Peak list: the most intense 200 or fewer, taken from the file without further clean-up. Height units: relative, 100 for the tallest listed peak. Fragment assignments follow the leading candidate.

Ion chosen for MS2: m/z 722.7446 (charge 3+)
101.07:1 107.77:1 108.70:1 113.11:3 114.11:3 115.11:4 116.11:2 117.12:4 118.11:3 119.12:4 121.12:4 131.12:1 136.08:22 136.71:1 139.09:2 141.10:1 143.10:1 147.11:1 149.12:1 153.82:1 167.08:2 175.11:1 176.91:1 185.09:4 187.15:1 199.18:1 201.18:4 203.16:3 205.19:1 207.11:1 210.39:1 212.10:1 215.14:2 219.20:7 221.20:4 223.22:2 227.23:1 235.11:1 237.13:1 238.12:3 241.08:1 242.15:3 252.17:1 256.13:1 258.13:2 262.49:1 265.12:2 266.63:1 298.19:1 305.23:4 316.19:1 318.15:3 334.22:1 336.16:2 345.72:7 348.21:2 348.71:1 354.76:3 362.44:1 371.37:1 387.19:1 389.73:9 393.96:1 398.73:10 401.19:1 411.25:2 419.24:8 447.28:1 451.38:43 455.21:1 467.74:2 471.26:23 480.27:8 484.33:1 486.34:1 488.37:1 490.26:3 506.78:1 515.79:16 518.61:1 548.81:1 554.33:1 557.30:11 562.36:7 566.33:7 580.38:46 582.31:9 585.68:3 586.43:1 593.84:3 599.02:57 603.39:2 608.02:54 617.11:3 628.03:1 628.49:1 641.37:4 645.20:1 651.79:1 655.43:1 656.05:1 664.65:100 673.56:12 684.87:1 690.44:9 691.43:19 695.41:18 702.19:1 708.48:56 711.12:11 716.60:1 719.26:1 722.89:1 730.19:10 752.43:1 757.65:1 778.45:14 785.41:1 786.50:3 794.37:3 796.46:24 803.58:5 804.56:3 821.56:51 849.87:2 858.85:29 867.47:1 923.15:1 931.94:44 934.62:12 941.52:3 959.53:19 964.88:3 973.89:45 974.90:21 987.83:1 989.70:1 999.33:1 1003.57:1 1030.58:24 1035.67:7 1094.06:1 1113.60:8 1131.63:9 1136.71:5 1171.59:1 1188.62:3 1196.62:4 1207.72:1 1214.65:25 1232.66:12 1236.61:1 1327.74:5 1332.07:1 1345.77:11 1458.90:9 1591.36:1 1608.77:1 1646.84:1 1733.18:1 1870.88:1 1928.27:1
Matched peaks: immonium Y = 136.08 | y3++ = 354.76 | b4++ = 398.73 | y4++ = 411.25 | b1 = 419.24 | y1 = 451.38 | b5++ = 480.27 | b6++ = 515.79 | b7-H2O++ = 557.30 | y2-H2O = 562.36 | b7++ = 566.33 | y2 = 580.38 | b2 = 582.31 | b8-H2O++ = 608.02 | b8++ = 617.11 | b9-H2O++ = 664.65 | b9++ = 673.56 | y3-H2O = 690.44 | y3-NH3 = 691.43 | b3 = 695.41 | y3 = 708.48 | b10++ = 730.19 | b4-H2O = 778.45 | b4 = 796.46 | y4-H2O = 803.58 | y4 = 821.56 | b12++ = 858.85 | y5 = 934.62 | b5-H2O = 941.52 | b5 = 959.53 | b6 = 1030.58 | y6 = 1035.67 | b7-H2O = 1113.60 | b7 = 1131.63 | y7 = 1136.71 | b8-H2O = 1214.65 | b8 = 1232.66 | b9-H2O = 1327.74 | b9 = 1345.77 | b10 = 1458.90
What it could be:
- [+304.2054]-NYITYATTLLQEK[+304.2054] | 0.99
PTMs: an iTRAQ 8-plex tag on the N-terminus and an iTRAQ 8-plex tag on K13; Molecular formula: C85[13C]14H160N22[15N]2O29; Monoisotopic mass: 2165.2193 Da; Share of listed intensity explained: 66%; Cleavages seen: 12 of 12; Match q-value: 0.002; Measured neutral mass: 2165.212 Da

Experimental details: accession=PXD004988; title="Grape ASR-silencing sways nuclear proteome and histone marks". In terms of species, the sample is from Vitis vinifera. The sample: strain: 41B embryogenic cell line; material: nuclei of embryogenic suspension cells; medium: half-strength MS medium with glycerol, maltose and naphthoxyacetic acid; extract: NaCl fraction (nucleosolic proteins); itraq mix: wild type (4 channels) and VvMSA-RNAi (4 channels). Enzyme: trypsin. The mass spectrometer was LTQ Orbitrap Velos. Fragment masses are of low resolution, good to about 0.5 m/z.